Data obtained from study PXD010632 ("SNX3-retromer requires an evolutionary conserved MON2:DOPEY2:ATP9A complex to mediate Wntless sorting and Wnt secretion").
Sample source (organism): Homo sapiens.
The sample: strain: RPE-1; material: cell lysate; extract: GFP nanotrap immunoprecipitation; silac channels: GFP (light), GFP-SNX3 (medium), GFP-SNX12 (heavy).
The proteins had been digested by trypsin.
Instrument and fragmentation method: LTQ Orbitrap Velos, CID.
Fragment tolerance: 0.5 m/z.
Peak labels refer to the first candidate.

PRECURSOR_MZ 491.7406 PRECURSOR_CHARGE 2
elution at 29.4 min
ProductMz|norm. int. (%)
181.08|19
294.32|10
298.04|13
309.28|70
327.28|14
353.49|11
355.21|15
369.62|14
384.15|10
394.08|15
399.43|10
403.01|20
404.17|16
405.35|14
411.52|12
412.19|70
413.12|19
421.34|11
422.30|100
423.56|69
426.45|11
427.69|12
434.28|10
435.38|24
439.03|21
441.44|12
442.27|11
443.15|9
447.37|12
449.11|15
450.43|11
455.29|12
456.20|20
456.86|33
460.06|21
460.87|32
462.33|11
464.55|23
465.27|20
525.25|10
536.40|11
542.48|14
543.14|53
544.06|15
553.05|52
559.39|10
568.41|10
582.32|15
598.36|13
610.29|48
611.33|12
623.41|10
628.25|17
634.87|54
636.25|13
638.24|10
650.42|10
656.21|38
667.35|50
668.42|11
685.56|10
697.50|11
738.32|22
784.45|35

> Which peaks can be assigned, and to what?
{"y1 +R[+6.0201]": 181.08, "y2 +Q": 309.28, "y3 +I": 422.30, "y5 +GM": 610.29, "y6 +G": 667.35, "y7 +A": 738.32, "y7++": 369.62, "b3-H2O": 298.04, "b6-H2O": 543.14, "b7-H2O": 656.21, "b6-H2O M+1": 544.06, "y5 M+1": 611.33, "y6 M+1": 668.42}

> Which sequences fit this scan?
EDAGGMIQR[+6.0201]
Confidence: confident

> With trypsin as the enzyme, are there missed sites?
The peptide contains none.